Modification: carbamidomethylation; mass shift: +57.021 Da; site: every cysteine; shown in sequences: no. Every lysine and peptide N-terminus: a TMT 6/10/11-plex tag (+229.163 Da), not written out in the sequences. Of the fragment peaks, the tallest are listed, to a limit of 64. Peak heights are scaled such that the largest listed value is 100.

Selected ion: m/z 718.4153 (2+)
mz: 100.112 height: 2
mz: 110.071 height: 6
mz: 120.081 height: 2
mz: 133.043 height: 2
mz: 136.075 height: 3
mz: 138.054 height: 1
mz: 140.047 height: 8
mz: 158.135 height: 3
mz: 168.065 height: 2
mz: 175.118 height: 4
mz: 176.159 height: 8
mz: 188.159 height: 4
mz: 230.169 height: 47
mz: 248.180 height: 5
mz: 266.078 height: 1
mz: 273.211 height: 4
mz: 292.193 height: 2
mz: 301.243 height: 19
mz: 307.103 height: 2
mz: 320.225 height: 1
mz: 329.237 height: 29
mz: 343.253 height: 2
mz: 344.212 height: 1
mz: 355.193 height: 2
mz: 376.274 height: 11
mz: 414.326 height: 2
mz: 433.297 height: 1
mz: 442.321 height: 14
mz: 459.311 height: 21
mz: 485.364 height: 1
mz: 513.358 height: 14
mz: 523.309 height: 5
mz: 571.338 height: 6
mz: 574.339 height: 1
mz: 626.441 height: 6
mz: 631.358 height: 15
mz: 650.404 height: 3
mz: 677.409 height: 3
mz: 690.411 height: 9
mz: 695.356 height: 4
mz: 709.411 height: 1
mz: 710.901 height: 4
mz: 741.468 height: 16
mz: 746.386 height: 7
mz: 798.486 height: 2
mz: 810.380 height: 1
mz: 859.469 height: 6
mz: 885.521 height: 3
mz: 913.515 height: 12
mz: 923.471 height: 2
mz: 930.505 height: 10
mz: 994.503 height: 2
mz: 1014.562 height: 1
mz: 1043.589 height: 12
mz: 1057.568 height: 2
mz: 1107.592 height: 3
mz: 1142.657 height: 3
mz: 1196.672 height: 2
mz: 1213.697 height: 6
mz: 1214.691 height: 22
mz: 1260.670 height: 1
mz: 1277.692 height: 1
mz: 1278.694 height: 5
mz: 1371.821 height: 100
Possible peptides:
1. VIALDGDM[Oxidation]K [0.99]
Mods: oxidation on M8 | Chemical formula: C57[13C]8H112N12[15N]2O19S | Mass error: +0.2 ppm | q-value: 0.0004 | Organism: Nematostella vectensis
Marked peaks: whole tag (230.169) | a1 (301.243) | b1 (329.237) | y1 (376.274) | a2 (414.326) | b2 (442.321) | y2-CH4SO (459.311) | a3 (485.364) | b3 (513.358) | y2 (523.309) | y3-CH4SO (574.339) | b4 (626.441) | y4-CH4SO (631.358) | y4 (695.356) | precursor-H2O^2+ (709.411) | b5 (741.468) | y5-CH4SO (746.386) | b6 (798.486) | y5 (810.380) | y6-CH4SO (859.469) | a7 (885.521) | b7 (913.515) | y6 (923.471) | y7-CH4SO (930.505) | y7 (994.503) | y8-CH4SO (1043.589) | y8 (1107.592)

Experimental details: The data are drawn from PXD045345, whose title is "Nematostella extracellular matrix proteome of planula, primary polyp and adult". Organism(s): Nematostella vectensis. Peptides were generated by digestion with trypsin. Acquired on Q Exactive.